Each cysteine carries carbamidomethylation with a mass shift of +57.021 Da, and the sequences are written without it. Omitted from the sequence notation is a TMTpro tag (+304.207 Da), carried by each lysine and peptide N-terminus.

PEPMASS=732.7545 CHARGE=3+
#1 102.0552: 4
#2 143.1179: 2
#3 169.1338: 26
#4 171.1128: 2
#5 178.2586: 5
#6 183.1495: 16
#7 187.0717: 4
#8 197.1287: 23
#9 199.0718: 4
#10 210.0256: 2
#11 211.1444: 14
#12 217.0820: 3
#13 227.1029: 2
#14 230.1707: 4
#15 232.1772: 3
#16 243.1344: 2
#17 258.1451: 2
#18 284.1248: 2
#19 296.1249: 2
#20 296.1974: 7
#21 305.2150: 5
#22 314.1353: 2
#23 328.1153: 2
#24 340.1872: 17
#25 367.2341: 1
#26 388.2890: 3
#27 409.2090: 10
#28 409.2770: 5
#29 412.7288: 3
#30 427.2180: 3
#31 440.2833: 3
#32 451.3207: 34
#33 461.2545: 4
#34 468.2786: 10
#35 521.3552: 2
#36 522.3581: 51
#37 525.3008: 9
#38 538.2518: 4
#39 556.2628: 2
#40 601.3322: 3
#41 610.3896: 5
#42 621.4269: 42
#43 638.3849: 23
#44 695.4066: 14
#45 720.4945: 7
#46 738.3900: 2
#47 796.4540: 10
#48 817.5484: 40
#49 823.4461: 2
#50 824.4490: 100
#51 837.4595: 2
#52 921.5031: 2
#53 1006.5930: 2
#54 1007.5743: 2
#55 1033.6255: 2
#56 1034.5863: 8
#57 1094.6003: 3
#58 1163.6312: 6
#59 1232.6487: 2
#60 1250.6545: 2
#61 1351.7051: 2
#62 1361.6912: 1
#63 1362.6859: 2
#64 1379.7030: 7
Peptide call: YGIGEPLESEPVVAK
Match confidence: 0.99
Theoretical neutral mass: 2195.2335 Da | Matched intensity: 90% | Organism: Mus musculus | Order not shown by the fragments: none
Interpreted peaks:
* 824.45 = b5
* 522.36 = y2
* 621.43 = y3
* 817.55 = y5
* 451.32 = y1
* 169.13 = internal PV-CO
* 197.13 = internal PV
* 638.38 = b3
* 340.19 = internal EPL
* 183.15 = internal PL-CO
* 211.14 = internal PL
* 695.41 = b4
* 468.28 = b1
* 796.45 = a5
* 525.30 = b2
* 1034.59 = b7
* 720.49 = y4
* 296.20 = internal PVV
* 1379.70 = b10
* 1163.63 = b8
* 409.28 = y5^2+
* 610.39 = a3
* 305.22 = cleaved tag
* 187.07 = internal GE
* 102.06 = Imm-E
* 199.07 = internal ES-H2O
* 217.08 = internal ES
* 427.22 = internal PLES
* 440.28 = a1
* 227.10 = internal EP
* 1006.59 = a7
* 243.13 = internal LE
* 1232.65 = b9-H2O
* 1250.65 = b9
* 921.50 = b6
* 556.26 = internal PLESE
* 314.14 = internal SEP
* 284.12 = internal GEP
* 1033.63 = y7
* 296.12 = internal SEP-H2O
* 1362.69 = b10-H2O 13C
* 1351.71 = a10
* 171.11 = internal GI
* 143.12 = internal GI-CO
* 1361.69 = b10-H2O
* 367.23 = internal PVVA

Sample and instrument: The sample was sourced from Mus musculus. Recorded for this sample: material: heart. The proteins underwent trypsin digestion. Which instrument and fragmentation? Orbitrap Fusion Lumos and HCD.